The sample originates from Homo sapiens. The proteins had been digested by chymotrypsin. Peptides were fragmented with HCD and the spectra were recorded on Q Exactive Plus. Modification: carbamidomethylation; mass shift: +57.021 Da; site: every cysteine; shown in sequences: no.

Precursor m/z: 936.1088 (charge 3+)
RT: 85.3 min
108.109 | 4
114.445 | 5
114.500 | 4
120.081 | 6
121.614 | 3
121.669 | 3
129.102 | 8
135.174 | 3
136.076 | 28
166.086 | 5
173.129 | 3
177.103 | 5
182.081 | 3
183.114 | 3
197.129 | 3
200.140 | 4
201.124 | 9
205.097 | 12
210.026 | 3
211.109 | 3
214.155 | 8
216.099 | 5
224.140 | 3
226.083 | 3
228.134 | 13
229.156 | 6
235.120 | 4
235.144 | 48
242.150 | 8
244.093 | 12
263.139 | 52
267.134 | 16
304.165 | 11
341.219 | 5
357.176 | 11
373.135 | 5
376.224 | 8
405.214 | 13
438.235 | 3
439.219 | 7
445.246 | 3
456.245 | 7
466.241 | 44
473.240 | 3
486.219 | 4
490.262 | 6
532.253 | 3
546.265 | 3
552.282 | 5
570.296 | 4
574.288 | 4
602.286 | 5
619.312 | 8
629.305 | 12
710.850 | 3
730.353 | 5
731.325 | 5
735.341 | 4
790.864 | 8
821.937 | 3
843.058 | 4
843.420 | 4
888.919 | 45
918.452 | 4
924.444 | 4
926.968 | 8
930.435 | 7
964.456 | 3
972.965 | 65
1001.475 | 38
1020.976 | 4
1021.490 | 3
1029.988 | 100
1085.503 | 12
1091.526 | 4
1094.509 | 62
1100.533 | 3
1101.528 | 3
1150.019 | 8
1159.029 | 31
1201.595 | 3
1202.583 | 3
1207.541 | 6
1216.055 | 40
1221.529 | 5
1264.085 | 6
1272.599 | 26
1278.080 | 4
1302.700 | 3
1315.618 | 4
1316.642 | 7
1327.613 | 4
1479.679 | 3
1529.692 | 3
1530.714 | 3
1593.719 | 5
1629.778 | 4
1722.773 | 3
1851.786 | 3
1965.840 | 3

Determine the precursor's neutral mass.
2805.305 Da. Working: subtract the proton mass 1.00728 from the m/z, then multiply by 3.

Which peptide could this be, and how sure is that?
YVLNEEGGPAPVCSLEAERGPDGRSF, probability 0.99

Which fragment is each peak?
166.086 = y1 | 466.241 = y4 | 735.341 = y7 | 1091.526 = y10 | 546.265 = y10^2+ | 710.850 = y13^2+ | 790.864 = y14^2+ | 888.919 = y16^2+ | 924.444 = y17^2+ | 972.965 = y18^2+ | 1001.475 = y19^2+ | 1029.988 = y20^2+ | 1094.509 = y21^2+ | 1159.029 = y22^2+ | 1216.055 = y23^2+ | 1272.599 = y24^2+ | 263.139 = b2 | 376.224 = b3 | 490.262 = b4 | 619.312 = b5 | 964.456 = y18-17^2+ | 1020.976 = y20-18^2+ | 1085.503 = y21-18^2+ | 1150.019 = y22-18^2+ | 1207.541 = y23-17^2+ | 1264.085 = y24-17^2+ | 473.240 = b4-17 | 602.286 = b5-17 | 731.325 = b6-17 | 235.144 = a2 | 930.435 = parent-17^3+ | 173.129 = int. SL-28 | 183.114 = int. SL-18 | 197.129 = int. PV | 200.140 = int. LN-28 | 201.124 = int. SL | 216.099 = int. NE-28 | 226.083 = int. NE-18 | 228.134 = int. LN | 244.093 = int. NE | 357.176 = int. LNE | 373.135 = int. NEE | 456.245 = int. VLNE | 486.219 = int. LNEE | 120.081 = imm(F) | 136.076 = imm(Y)

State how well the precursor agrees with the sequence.
m/z calculated: 936.1082. Resulting error: +0.6 ppm.

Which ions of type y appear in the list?
y1, y4, y7, y10, y13, y14, y16, y17, y18, y19, y20, y21, y22, y23 and y24.

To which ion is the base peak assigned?
At m/z 1029.988: y20^2+, corresponding to the last 20 residues (GGPAPVCSLEAERGPDGRSF), charge 2+.

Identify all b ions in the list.
b2, b3, b4 and b5.